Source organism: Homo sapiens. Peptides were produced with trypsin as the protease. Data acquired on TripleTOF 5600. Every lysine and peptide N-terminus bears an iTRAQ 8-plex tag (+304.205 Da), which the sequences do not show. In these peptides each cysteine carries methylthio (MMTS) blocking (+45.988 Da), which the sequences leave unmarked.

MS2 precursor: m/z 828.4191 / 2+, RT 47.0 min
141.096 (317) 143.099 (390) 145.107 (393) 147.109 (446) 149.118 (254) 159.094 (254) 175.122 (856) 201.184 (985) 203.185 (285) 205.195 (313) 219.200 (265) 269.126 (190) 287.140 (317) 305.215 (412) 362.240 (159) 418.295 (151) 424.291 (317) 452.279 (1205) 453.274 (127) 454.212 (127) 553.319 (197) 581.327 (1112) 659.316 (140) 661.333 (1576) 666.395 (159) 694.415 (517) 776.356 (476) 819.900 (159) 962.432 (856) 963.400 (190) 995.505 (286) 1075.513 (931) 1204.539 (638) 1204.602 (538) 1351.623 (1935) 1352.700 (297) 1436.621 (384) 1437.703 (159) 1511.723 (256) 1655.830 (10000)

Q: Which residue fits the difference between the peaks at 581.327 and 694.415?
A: The spacing comes out at 113.088. That corresponds to leucine or isoleucine (L/I), residue mass 113.084.

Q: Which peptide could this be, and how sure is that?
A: FEIWDTAGQER
Conf.: very high

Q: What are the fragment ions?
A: 159.094 = imm W; 175.122 = y1; 287.140 = y2-NH3; 305.215 = intact tag; 424.291 = a1; 452.279 = b1; 553.319 = a2; 581.327 = b2; 661.333 = y6; 694.415 = b3; 776.356 = y7; 819.900 = precursor-NH3++; 962.432 = y8; 995.505 = b5; 1075.513 = y9; 1204.539 = y10; 1352.700 = b9; 1655.830 = precursor